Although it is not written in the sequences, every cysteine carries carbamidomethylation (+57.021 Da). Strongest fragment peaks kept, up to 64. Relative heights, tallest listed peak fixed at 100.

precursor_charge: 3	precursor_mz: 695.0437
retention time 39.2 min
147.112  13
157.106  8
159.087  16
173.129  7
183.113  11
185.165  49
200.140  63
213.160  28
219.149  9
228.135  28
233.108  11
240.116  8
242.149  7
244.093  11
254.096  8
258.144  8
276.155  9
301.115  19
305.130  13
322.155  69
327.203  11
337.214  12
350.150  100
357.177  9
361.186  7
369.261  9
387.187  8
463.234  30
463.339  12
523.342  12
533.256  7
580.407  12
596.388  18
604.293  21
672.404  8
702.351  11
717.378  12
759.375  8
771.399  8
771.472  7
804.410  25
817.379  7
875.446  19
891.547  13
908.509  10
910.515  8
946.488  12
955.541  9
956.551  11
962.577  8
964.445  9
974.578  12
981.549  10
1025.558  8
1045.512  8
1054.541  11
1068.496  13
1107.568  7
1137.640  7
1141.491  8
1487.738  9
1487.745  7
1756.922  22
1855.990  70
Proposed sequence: NIVIRPPPSYAASLAEQEK (0.99)
Elemental formula: C93H151N25O29 | Monoisotopic mass: 2082.1110 Da | Intensity explained: 37% | Bond coverage: 12 of 18 | From protein: Large ribosomal subunit protein uL29c (LOC112292477, A0A2K1JDX7) | Observed mass: 2082.109 Da
Ions assigned: y1 = 147.112; a2 = 200.140; b2 = 228.135; y2-H2O = 258.144; y2 = 276.155; b3 = 327.203; int. VIR = 369.261; y3-NH3 = 387.187; y4 = 533.256; b5 = 596.388; y5 = 604.293; y6 = 717.378; y7 = 804.410; y8 = 875.446; y9 = 946.488; b9 = 974.578; b10 = 1137.640; y14 = 1487.738; y16 = 1756.922; y17 = 1855.990

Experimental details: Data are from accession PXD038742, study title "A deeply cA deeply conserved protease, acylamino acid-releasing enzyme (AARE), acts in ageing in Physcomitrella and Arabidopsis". Sample conditions: organism: Physcomitrella patens. Proteolysis was carried out with trypsin. MS instrument: Q Exactive.